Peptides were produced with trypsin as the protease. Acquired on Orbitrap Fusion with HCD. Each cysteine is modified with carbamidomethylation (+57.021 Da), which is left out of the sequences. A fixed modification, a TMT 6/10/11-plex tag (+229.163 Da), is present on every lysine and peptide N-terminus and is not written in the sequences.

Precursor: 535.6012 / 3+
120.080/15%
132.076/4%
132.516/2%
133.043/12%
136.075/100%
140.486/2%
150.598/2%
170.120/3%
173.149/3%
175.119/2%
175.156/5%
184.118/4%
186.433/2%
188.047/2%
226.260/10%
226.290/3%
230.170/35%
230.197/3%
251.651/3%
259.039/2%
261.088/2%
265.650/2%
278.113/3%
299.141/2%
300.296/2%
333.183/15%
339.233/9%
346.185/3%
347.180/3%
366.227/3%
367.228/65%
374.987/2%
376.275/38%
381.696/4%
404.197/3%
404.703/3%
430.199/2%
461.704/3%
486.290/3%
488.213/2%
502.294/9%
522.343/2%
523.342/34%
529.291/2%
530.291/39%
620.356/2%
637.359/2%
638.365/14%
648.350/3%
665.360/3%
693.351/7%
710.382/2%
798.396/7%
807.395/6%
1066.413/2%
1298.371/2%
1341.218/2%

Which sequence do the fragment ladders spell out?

Precursor: m/z 535.6012; charge: 3+; neutral mass: 1603.782 Da.

The y series goes from the C-terminus, and its starting value is water plus a proton (19.018):
y1 376.275: +357.257 = K(+229.16)
y2 523.342: +147.067 = F
y3 638.365: +115.023 = D
y4 798.396: +160.031 = C(+57.02)
What remains between the final y ion and the whole peptide (MH+)? 806.39 = residues left unassigned

b ladder from the N-terminus, baseline proton = 1.007:
b1 367.228: +366.221 = H with the terminal +229.16
b2 530.291: +163.063 = Y
b3 693.351: +163.060 = Y
b4 807.395: +114.044 = N

The matched peptide reads HYYNCDFK and has a calculated mass of 1603.786 Da.

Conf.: 99%
Assignments:
- 376.275: y1
- 523.342: y2
- 638.365: y3
- 798.396: y4
- 367.228: b1
- 184.118: b1²⁺
- 530.291: b2
- 265.650: b2²⁺
- 693.351: b3
- 347.180: b3²⁺
- 807.395: b4
- 404.197: b4²⁺
- 620.356: y3-H2O
- 339.233: a1
- 502.294: a2
- 665.360: a3
- 278.113: int YN
- 120.080: immonium F
- 133.043: immonium C(cam)
- 136.075: immonium Y
- 230.170: tag ion